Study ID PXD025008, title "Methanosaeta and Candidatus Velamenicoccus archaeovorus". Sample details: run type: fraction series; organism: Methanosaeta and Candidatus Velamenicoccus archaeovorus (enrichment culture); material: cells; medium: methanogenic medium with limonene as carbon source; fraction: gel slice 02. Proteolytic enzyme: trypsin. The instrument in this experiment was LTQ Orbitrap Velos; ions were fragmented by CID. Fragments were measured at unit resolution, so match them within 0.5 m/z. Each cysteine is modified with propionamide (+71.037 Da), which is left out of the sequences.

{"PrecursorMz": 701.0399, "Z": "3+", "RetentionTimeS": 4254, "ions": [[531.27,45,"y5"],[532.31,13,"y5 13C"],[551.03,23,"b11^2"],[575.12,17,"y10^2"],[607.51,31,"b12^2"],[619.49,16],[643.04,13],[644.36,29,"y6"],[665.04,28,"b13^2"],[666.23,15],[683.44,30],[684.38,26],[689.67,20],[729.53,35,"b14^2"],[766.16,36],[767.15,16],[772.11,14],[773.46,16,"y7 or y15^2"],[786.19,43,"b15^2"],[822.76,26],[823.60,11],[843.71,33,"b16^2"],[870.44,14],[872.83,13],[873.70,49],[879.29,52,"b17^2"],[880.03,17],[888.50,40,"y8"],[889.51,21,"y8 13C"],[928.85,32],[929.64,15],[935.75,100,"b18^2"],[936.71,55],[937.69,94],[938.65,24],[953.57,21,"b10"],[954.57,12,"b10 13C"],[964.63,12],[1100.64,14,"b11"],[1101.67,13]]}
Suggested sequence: LAYAHGGAIVFIDEIDAIGR [90%]
Mods: none; Calculated mass: 2100.1004 Da; Bond coverage: 9 of 19; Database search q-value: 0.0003; Precursor neutral mass: 2100.098 Da